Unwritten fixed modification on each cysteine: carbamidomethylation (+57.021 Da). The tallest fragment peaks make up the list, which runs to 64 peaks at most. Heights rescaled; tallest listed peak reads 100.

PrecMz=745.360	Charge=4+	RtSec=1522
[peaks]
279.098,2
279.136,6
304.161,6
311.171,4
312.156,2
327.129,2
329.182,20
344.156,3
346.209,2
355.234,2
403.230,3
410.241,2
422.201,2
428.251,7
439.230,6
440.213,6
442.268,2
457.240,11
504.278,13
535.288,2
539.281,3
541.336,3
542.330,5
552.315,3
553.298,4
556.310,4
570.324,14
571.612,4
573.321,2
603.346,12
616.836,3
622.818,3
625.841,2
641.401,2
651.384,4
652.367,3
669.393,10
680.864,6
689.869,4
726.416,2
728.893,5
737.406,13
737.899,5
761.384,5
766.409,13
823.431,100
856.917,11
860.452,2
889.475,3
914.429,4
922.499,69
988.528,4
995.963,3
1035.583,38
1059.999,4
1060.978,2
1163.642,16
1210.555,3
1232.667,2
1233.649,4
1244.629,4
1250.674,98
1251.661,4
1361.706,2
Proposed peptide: DGKFIEAVGAYDPNQEPPKVEFNEER
Confidence in the match: 0.90
Mods: none; Explained intensity: 8%; Cleavages seen: 7 of 25; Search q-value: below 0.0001; Source protein: Small ribosomal subunit protein bS16 (rpsP, Q1D6I5); Protein positions: 30-55; Protein's organism: Myxococcus xanthus
Matched peaks:
- 304.161: y2
- 571.612: y14+++
- 622.818: y10++
- 761.384: b7
- 856.917: y14++
- 860.452: b8
- 914.429: y15++
- 995.963: y16++
- 1059.999: y18++
- 1244.629: y10

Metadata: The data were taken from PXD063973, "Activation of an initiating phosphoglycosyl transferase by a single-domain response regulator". Biological source: Myxococcus xanthus DK 1622. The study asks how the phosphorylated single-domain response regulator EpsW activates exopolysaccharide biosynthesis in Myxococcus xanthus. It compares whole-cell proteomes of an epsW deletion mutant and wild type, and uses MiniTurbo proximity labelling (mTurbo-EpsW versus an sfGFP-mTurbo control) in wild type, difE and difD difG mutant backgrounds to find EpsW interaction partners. Sample conditions: strain: DK1622 background; material: cells. Digestion of the proteins employed trypsin. Instrument: Orbitrap Exploris 480 (fragmentation by HCD).